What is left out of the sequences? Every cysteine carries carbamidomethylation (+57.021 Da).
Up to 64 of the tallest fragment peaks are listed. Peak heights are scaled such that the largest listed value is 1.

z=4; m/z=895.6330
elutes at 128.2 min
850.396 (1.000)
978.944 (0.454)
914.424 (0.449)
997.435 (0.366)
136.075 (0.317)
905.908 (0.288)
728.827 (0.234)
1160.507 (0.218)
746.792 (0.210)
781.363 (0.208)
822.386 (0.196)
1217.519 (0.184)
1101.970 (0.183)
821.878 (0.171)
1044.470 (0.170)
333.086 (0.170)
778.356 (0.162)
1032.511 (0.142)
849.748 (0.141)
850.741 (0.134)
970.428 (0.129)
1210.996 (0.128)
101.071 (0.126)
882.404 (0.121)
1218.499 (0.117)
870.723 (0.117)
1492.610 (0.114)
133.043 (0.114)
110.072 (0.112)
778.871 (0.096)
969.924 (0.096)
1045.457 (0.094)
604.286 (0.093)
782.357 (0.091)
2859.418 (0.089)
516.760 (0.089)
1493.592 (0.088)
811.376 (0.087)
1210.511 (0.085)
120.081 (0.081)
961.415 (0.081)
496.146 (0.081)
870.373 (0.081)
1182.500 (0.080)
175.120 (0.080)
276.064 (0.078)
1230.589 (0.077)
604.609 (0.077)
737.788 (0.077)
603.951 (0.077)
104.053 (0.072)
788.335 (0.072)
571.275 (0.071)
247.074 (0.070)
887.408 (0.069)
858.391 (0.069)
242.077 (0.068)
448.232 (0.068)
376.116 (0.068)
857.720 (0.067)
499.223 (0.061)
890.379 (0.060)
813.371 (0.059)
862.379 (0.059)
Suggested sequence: ADSGRFFTDYGCDMEQGSVCTYHPGAVHCVR - 0.99
Intensity explained: 75%; Bonds covered: 17 of 30; Protein match: Sushi domain-containing protein 2 (SUSD2, Q9UGT4); Position in protein: 322-352; Order not fixed by the main ion series: A1-F7, C20-Y22, P24-V27, H28-V30
Fragment matches: 101.071 (immonium Q), 104.053 (immonium M), 110.072 (immonium H), 120.081 (immonium F), 133.043 (immonium C(cam)), 136.075 (immonium Y), 175.120 (y1), 247.074 (DM internal), 276.064 (CD internal), 333.086 (GCD internal), 376.116 (DME internal), 448.232 (y8(2+)), 496.146 (DYGC internal), 499.223 (b9(2+)), 516.760 (y9(2+)), 571.275 (y4), 728.827 (y12(2+)), 737.788 (b13-H2O(2+)), 746.792 (b13(2+)), 778.356 (y13(2+)), 781.363 (b7), 788.335 (y20(3+)), 813.371 (y14-NH3(2+)), 821.878 (y14(2+)), 822.386 (y14(2+) 13C), 850.396 (y15(2+)), 882.404 (b8), 905.908 (y16-NH3(2+)), 914.424 (y16(2+)), 969.924 (y17-H2O(2+)), 970.428 (y17-NH3(2+)), 978.944 (y17(2+)), 997.435 (b9), 1032.511 (y9), 1044.470 (y18(2+)), 1101.970 (y19(2+)), 1160.507 (b10), 1210.511 (y21(2+)), 1217.519 (b11)

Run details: Source organism: Homo sapiens. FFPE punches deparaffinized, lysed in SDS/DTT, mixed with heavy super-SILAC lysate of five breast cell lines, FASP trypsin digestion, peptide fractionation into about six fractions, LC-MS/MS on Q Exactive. For digestion, trypsin was used. Peptides were fragmented with HCD.